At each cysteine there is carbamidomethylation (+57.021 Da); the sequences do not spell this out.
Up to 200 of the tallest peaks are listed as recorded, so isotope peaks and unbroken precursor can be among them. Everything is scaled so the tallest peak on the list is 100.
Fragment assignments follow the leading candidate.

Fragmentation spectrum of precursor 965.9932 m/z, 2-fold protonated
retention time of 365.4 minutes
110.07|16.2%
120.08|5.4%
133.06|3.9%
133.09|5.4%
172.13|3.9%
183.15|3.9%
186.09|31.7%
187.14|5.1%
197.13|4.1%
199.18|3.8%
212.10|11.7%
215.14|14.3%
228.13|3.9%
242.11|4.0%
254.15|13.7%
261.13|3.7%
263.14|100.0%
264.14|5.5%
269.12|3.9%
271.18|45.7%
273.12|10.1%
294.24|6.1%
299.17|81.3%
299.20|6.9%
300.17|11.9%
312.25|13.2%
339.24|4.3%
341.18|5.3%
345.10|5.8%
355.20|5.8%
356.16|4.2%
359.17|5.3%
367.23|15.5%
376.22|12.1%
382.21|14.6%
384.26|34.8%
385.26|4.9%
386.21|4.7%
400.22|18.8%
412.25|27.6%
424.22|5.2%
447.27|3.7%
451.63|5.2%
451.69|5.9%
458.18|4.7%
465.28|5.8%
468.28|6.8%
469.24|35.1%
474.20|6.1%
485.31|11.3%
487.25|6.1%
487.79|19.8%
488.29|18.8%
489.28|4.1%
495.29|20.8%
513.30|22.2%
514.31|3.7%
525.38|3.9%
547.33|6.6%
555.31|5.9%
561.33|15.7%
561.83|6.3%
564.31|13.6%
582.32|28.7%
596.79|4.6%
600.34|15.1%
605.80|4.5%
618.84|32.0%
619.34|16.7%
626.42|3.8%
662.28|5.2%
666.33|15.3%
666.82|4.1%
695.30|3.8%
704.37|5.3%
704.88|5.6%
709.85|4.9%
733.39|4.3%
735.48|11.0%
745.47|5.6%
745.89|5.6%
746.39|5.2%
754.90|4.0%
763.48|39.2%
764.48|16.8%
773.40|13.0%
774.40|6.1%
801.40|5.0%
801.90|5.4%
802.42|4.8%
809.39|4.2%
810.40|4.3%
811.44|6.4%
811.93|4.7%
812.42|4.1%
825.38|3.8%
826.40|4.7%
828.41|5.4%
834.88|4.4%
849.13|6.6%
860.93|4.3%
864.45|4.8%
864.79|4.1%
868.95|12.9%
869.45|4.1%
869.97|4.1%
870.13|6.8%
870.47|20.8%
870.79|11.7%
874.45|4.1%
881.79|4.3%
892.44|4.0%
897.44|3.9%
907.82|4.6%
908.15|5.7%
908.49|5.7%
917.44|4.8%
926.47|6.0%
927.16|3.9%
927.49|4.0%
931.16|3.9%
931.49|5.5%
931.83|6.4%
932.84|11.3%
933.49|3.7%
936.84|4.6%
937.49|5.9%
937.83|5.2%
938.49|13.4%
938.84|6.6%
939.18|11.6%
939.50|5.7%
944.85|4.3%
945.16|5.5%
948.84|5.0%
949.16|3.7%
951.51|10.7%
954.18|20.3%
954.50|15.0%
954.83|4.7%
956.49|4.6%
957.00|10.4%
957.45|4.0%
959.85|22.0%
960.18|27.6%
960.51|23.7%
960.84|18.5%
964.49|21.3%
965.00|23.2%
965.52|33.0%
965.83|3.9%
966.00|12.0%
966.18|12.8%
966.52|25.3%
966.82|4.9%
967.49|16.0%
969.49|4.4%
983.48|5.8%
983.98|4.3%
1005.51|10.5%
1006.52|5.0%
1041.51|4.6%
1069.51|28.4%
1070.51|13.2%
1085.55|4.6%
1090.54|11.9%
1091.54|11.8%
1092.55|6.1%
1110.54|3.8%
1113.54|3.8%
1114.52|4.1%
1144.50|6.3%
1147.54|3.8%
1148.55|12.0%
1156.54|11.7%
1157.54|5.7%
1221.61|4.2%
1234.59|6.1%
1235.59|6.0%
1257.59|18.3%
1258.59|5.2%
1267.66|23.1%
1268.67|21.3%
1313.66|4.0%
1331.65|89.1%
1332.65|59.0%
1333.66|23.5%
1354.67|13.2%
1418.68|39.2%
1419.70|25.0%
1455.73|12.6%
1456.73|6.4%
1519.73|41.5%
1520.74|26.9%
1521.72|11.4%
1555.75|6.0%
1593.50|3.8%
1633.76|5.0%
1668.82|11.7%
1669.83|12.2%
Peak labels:
- 263.14: y(2) +PF
- 376.22: y(3) +L
- 773.40: y(6) +HIM(ox)
- 1090.54: y(9) +PGY
- 1234.59: y(11) +SG
- 1331.65: y(12) +P
- 666.33: y(12) 2+
- 1418.68: y(13) +S
- 709.85: y(13) 2+
- 1519.73: y(14) +T
- 937.49: y(18) 2+
- 186.09: b(3) +GGA
- 299.17: b(4) +L
- 412.25: b(5) +L
- 513.30: b(6) +T
- 600.34: b(7) +S
- 938.49: b(11)
- 1555.75: b(16)
- 1455.73: y(14)-CH4SO
- 864.45: y(16)-H2O 2+
- 495.29: b(6)-H2O
- 582.32: b(7)-H2O
- 874.45: b(18)-H2O 2+
- 271.18: a(4)
- 384.26: a(5)
- 485.31: a(6)
- 957.00: precursor-H2O 2+
- 212.10: internal-GPG
- 242.11: internal-PSG
- 110.07: Imm-H
- 120.08: Imm-F
- 264.14: y(2) M+1
- 300.17: b(4) M+1
- 385.26: a(5) M+1
- 514.31: b(6) M+1
- 666.82: y(12) 2+ M+1
- 774.40: y(6) M+1
- 939.50: b(11) M+1
- 1091.54: y(9) M+1
- 1092.55: y(9) M+2
- 1332.65: y(12) M+1
- 1333.66: y(12) M+2
- 1456.73: y(14)-CH4SO M+1
- 1520.74: y(14) M+1
Sequence: GGALLTSPSGPGYHIM(ox)LPF
How sure: 99%
Elemental formula: C89H135N21O25S
Theoretical neutral mass: 1929.9659 Da
Share of listed intensity explained: 40%
Backbone bonds with an ion: 12 of 18
Protein: Erlin-1 (ERLIN1, O75477)
Location: 39-57
Precursor neutral mass: 1929.972 Da

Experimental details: The sample analysed here came from Homo sapiens. The sample: extract: multidrug inhibitor bead kinase enrichment; method: 2 m monolithic silica-C18 column, Q Exactive. The data were collected using HCD fragmentation.